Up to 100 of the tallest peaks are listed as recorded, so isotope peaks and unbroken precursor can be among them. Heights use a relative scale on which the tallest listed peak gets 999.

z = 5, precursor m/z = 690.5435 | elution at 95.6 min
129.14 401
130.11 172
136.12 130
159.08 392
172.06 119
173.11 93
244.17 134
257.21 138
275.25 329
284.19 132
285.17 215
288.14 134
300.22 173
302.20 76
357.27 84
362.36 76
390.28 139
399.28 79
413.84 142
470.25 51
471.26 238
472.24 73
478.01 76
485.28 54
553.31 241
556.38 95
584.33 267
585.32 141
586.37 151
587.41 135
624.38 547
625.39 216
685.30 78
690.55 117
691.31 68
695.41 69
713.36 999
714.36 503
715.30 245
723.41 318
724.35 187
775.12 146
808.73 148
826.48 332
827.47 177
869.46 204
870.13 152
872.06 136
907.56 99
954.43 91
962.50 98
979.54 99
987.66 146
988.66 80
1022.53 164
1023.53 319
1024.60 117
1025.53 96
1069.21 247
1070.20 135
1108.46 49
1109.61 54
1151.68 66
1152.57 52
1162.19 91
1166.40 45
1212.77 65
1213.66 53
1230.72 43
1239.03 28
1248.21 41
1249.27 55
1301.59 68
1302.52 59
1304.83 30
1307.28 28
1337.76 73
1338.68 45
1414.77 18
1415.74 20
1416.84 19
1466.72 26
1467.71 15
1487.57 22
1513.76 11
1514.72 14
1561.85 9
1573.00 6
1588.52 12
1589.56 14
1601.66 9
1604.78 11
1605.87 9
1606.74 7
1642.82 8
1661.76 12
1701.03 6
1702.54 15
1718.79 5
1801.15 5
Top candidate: HFGELEIQATWYEKLHEWEDALVAYDKK (99%)
Formula: C161H230N38O47; Monoisotopic mass: 3447.6776 Da; Mass error: +1.0 ppm; Intensity explained: 67%; Bond coverage: 22 of 27; From protein: Serine/threonine-protein kinase mTOR (MTOR, P42345); Position in protein: 1439-1466; Species: Homo sapiens; Measured neutral mass: 3447.681 Da
Identified fragments:
275.25 y2+
390.28 y3+
553.31 y4+
624.38 y5+
723.41 y6+
362.36 y6++
907.56 y8+
1022.53 y9+
1151.68 y10+
1337.76 y11+
1466.72 y12+
987.66 y16++
1069.21 y17++
1162.19 y18++
775.12 y18+++
1212.77 y19++
808.73 y19+++
1248.21 y20++
285.17 b2+
471.26 b4+
584.33 b5+
713.36 b6+
357.27 b6++
826.48 b7+
413.84 b7++
954.43 b8+
478.01 b8++
1604.78 b13+
1307.28 b21++
872.06 b21+++
129.14 y1-H2O+
695.41 b6-H2O+
1109.61 b10-NH3+
556.38 a5+
685.30 a6+
257.21 a2+ or y2-H2O+
136.12 imm. Y
159.08 imm. W
472.24 b4+ M+1
625.39 y5+ M+1
714.36 b6+ M+1
724.35 y6+ M+1
827.47 b7+ M+1
1152.57 y10+ M+1
1338.68 y11+ M+1
1467.71 y12+ M+1
1605.87 b13+ M+1

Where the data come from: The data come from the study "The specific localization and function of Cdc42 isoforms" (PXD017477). Sample from Homo sapiens. Proteins were proteolysed with trypsin. Spectra were recorded on Orbitrap Fusion using HCD fragmentation. Low-resolution MS/MS; allow 0.5 m/z on fragment masses.